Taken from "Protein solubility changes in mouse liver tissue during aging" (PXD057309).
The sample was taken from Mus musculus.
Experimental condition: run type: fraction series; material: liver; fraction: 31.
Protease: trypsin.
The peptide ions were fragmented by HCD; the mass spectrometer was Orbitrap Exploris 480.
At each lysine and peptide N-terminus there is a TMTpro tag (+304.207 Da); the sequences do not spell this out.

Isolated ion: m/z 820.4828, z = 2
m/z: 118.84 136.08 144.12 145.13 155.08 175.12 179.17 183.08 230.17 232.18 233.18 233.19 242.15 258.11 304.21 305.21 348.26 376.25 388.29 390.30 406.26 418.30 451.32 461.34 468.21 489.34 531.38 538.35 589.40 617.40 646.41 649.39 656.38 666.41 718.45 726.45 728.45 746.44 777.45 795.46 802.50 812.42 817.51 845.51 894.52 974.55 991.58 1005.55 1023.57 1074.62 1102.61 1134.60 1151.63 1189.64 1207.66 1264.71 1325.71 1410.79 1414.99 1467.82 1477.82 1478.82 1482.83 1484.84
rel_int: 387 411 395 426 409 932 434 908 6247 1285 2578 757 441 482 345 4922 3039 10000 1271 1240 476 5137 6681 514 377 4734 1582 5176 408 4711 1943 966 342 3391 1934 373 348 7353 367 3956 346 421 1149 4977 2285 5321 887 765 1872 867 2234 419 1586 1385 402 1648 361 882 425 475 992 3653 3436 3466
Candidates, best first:
  ALQEVEQSK (confidence 99%)
Formula: C59[13C]14H124N14[15N]4O23
Mass error: +4.4 ppm
Matched intensity: 65%
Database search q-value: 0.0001
Protein's organism: Mus musculus
Measured neutral mass: 1638.951 Da
Fragment assignments:
y1	451.32
y2	538.35
y3	666.41
y4	795.46
y5	894.52
y6	1023.57
y7	1151.63
y8	1264.71
b1	376.25
b2	489.34
b3	617.40
b4	746.44
b5	845.51
b6	974.55
b7	1102.61
b8	1189.64
y3-NH3	649.39
y4-H2O	777.45
y6-H2O	1005.55
y7-NH3	1134.60
a1	348.26
a2	461.34
a3	589.40
a4	718.45
a5	817.51
a7	1074.62
LQ internal	242.15
QE internal	258.11
intact tag	305.21